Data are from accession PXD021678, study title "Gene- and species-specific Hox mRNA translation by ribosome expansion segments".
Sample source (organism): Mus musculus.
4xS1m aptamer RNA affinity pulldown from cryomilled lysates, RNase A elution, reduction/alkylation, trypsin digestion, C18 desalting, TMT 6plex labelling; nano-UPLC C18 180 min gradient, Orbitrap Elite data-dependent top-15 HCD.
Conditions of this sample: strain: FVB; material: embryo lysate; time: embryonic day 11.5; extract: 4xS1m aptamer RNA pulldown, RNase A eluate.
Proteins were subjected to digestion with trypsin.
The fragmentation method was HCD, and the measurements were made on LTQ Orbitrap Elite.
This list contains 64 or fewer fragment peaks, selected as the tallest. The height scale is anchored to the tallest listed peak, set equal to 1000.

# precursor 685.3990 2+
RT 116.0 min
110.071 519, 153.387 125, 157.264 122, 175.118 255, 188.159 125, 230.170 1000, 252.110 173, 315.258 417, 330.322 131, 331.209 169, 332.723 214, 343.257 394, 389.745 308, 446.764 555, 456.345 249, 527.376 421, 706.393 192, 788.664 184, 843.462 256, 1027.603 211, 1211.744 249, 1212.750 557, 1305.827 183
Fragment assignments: y1 +R at 175.118 | y3 +VG at 331.209 | b1 +[+229.1629]-I at 343.257 | b2 +L at 456.345 | b3 +A at 527.376 | b5^2 +HN at 389.745 | b6^2 +N at 446.764 | a1 at 315.258 | internal HN at 252.110 | imm(H) at 110.071 | intact tag at 230.170
Top candidate: [+229.1629]-ILAHNNFVGR
Reliability: almost certain
Chemical formula: C59[13C]4H101N18[15N]O15
Theoretical neutral mass: 1368.7829 Da
Error: +0.4 ppm
Explained intensity: 64%
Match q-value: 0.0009